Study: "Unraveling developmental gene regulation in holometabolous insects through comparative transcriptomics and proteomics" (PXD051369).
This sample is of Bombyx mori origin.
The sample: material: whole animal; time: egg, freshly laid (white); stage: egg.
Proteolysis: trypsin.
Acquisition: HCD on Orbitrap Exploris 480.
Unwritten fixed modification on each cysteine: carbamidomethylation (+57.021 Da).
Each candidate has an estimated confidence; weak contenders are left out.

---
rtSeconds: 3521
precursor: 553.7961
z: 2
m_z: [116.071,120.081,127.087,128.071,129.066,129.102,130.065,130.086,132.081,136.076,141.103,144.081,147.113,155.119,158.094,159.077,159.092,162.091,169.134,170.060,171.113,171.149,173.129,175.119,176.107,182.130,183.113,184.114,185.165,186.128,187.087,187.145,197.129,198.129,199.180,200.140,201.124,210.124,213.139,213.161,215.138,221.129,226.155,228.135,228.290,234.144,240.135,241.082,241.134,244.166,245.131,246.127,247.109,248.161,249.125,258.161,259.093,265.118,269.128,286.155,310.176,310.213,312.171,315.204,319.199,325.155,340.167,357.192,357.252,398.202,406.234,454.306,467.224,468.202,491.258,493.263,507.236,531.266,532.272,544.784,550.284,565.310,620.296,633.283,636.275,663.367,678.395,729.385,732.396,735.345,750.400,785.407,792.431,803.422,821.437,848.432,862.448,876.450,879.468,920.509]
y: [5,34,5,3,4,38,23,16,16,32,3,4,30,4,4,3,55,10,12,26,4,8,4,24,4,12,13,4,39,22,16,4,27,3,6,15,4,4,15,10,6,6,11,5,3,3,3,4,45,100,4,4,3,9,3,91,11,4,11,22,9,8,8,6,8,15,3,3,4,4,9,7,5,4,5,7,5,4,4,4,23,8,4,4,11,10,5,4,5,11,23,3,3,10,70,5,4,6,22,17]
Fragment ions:
| m/z | ion |
|---|---|
| 129.102 | y1-H2O |
| 130.086 | y1-NH3 |
| 147.113 | y1 |
| 159.092 | Imm-W |
| 248.161 | y2 |
| 258.161 | a2 |
| 286.155 | b2 |
| 319.199 | y3 |
| 357.192 | b3 |
| 406.234 | y4 |
| 493.263 | y5 |
| 532.272 | y6-H2O |
| 550.284 | y6 |
| 663.367 | y7 |
| 732.396 | y8-H2O |
| 750.400 | y8 |
| 803.422 | y9-H2O |
| 821.437 | y9 |
| 920.509 | y10 |
Sequence: WVASLGSSATK
Chance of being right: 99%
PTMs: none
Calculated monoisotopic mass: 1105.5768 Da
Mass error: +0.8 ppm
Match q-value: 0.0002